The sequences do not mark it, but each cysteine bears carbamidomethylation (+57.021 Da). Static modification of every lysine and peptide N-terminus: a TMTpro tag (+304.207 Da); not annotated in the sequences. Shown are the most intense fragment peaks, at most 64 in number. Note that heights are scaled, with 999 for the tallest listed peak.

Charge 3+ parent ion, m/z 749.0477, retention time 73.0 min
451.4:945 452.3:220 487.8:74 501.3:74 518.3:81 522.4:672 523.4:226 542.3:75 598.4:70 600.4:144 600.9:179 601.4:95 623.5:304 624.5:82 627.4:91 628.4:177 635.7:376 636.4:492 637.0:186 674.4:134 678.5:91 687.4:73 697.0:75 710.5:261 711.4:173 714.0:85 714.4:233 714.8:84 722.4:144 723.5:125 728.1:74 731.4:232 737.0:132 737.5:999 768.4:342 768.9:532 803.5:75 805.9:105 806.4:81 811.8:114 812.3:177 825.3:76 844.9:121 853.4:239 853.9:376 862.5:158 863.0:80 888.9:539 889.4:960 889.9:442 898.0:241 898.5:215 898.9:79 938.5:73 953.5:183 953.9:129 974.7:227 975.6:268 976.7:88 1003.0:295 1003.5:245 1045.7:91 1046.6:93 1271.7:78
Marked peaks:
451.4,y1
452.3,y1 13C
501.3,b2-NH3
518.3,b2
522.4,y2
523.4,y2 13C
623.5,y3
624.5,y3 13C
710.5,y4
722.4,b4
768.4,b11++
812.3,b12++
862.5,b13++
888.9,b14-H2O++
898.0,b14++
938.5,b6
ID: NVGFSEGFDDYSTAK (strong, 90%)
PTMs: only the fixed ones | Error: +0.8 ppm | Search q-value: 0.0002 | Stretches of unproven order: N1-V2, G3-F4, S5-E6, G7-Y11

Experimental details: Source species: Streptomyces formicae. The sample: material: whole-cell biomass; medium: SFM agar; time: 5 days growth. For digestion, trypsin was used. Setup: Orbitrap Eclipse, CID. Fragments were measured at unit resolution, so match them within 0.5 m/z.